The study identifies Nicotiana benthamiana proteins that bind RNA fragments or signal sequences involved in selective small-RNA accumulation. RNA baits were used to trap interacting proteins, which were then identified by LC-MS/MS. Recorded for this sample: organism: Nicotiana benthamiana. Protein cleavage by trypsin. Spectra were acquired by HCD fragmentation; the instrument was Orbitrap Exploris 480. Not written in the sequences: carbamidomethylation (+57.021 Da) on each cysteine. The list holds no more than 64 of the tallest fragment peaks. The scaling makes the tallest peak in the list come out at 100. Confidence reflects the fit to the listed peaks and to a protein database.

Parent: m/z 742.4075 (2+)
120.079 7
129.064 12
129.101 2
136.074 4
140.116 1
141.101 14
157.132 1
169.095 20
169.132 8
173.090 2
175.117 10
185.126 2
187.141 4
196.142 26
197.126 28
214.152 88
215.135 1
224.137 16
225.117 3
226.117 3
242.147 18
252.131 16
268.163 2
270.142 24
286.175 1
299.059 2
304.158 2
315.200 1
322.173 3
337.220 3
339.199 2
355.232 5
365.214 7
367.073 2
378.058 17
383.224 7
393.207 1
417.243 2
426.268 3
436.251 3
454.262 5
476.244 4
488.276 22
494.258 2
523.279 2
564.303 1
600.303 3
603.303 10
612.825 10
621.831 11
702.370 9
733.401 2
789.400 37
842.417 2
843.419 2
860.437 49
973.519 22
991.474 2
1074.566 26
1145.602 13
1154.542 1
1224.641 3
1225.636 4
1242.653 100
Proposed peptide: QIPATLASVDALER - 0.99
Modifications: none
Monoisotopic mass: 1482.8042 Da
Precursor mass error: -2.5 ppm
Share of listed intensity explained: 83%
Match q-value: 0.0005
Assigned peaks:
175.117 → y1
304.158 → y2
417.243 → y3
488.276 → y4
603.303 → y5
702.370 → y6
789.400 → y7
860.437 → y8
973.519 → y9
1074.566 → y10
1145.602 → y11
1242.653 → y12
621.831 → y12 2+
242.147 → b2
339.199 → b3
564.303 → y11-H2O 2+
1224.641 → y12-H2O
1225.636 → y12-NH3
612.825 → y12-H2O 2+
224.137 → b2-H2O
322.173 → b3-NH3
393.207 → b4-NH3
494.258 → b5-NH3
214.152 → a2
733.401 → p-H2O 2+
141.101 → internal PA-CO
157.132 → internal LA-CO
169.095 → internal PA
173.090 → internal AT
185.126 → internal LA
187.141 → internal TL-CO
197.126 → internal TL-H2O
215.135 → internal TL
252.131 → internal PAT-H2O
268.163 → internal ATL-H2O
270.142 → internal PAT
286.175 → internal ATL
383.224 → internal IPAT
454.262 → internal PATLA